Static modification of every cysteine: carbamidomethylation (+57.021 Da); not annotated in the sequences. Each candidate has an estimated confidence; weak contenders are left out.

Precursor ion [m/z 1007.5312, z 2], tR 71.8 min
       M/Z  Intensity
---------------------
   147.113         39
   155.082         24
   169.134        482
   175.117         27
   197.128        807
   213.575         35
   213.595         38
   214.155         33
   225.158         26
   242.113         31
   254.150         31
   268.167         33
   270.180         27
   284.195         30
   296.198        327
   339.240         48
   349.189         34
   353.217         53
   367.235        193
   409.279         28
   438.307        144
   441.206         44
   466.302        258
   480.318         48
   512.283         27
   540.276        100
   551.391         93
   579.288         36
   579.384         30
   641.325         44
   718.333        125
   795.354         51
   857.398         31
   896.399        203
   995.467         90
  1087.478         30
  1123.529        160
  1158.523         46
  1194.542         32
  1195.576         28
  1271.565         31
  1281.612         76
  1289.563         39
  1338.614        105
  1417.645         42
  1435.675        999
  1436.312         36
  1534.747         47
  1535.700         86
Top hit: LGIPVVPGSAGAVTSETEAMK
Probability: 99%
PTMs: none
Chemical formula: C87H148N22O30S
Calculated monoisotopic mass: 2013.0452 Da
Precursor mass error: +1.3 ppm
Backbone bonds with an ion: 12 of 20
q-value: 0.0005
Source protein: Biotin carboxylase (SAMN04488557_2432, A0A1I7NJH5)
Residues the ladder does not order: L1-I3, P4-V5, S9-A10, G11-A12, S15-E16, T17-E18, A19-M20
Fragment assignments:
- 147.113: y1
- 349.189: y3
- 579.288: y5
- 795.354: y7
- 896.399: y8
- 995.467: y9
- 1123.529: y11
- 1281.612: y13
- 1338.614: y14
- 1435.675: y15
- 718.333: y15 2+
- 1534.747: y16
- 284.195: b3
- 480.318: b5
- 579.384: b6
- 1417.645: y15-H2O
- 551.391: a6
- 242.113: int PGS
- 254.150: int VPG
- 268.167: int GIP
- 296.198: int PVV
- 353.217: int VVPG
- 367.235: int GIPV
- 409.279: int IPVV
- 441.206: int PGSAGA

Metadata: The sample was obtained from Hyphomicrobium sp. MC8b. The proteins underwent trypsin digestion. Acquired on Q Exactive HF.